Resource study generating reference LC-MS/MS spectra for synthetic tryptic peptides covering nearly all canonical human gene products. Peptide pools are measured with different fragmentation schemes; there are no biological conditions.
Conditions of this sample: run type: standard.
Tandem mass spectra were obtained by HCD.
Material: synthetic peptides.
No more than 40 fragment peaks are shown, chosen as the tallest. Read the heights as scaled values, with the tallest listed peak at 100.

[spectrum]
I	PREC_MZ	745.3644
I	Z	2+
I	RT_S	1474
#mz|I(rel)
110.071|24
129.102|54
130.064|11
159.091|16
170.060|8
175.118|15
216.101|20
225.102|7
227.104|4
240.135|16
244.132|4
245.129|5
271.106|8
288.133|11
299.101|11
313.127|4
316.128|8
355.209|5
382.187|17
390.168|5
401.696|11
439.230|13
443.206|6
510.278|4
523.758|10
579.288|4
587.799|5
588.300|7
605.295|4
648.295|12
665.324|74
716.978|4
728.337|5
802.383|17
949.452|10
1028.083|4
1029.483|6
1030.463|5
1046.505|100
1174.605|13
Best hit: WEKPFHPEYTR, high
Modified residues: none
Chemical formula: C71H96N18O18
Theoretical neutral mass: 1488.7150 Da
Error: -0.5 ppm
Order taken from the database: W1-E2, P7-E8, Y9-T10
Marked peaks:
110.071,imm H
159.091,imm W
175.118,y1
227.104,PE internal
245.129,PF internal
288.133,a2
316.128,b2
382.187,PFH internal
390.168,PEY internal
401.696,y6++
439.230,y3
523.758,y8++
579.288,y9-NH3++
587.799,y9++
588.300,y9++ 13C
648.295,y5-NH3
665.324,y5
802.383,y6
949.452,y7
1029.483,y8-NH3
1046.505,y8
1174.605,y9